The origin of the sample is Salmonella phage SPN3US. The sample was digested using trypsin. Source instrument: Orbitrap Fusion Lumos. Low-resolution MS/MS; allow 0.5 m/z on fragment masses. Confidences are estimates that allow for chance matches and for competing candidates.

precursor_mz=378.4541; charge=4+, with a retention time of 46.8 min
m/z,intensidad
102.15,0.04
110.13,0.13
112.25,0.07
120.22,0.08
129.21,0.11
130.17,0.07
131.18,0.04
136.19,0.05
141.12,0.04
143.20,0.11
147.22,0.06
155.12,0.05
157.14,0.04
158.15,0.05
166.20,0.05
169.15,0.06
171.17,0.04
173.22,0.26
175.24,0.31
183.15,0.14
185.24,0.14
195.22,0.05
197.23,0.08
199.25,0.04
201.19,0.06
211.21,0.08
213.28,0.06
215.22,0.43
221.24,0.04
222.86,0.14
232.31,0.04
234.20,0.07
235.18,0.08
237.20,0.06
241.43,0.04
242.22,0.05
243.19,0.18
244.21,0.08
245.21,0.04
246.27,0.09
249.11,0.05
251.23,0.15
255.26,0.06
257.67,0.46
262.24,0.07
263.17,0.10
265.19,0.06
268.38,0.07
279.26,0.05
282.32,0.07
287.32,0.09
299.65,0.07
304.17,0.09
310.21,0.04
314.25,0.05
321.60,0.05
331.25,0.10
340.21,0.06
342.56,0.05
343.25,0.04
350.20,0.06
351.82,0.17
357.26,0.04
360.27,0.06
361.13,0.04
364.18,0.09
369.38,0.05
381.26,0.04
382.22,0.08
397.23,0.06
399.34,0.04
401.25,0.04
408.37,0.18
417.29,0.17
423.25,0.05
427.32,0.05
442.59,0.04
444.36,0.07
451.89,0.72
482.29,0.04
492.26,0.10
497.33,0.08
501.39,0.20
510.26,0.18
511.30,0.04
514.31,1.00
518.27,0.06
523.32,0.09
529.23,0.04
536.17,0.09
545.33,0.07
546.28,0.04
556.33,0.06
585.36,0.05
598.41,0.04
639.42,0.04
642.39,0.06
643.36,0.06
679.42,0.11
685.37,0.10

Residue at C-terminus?
That is arginine (R).

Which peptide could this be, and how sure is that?
LHGDSVSLEELRR
Confidence: 0.99

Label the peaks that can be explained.
110.13,H immonium
175.24,y1
222.86,y3++
251.23,b2
287.32,y4++
331.25,y2
351.82,y5++
408.37,y6++
423.25,b4
444.36,y3
451.89,y7++
492.26,b5-H2O or y8-H2O++
501.39,y8++
510.26,b5
511.30,b5 13C
685.37,y5-NH3

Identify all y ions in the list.
y1, y2, y3, y4, y5, y6, y7 and y8.

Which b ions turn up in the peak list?
b2, b4 and b5.

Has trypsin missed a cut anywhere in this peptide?
1 skipped, after R12.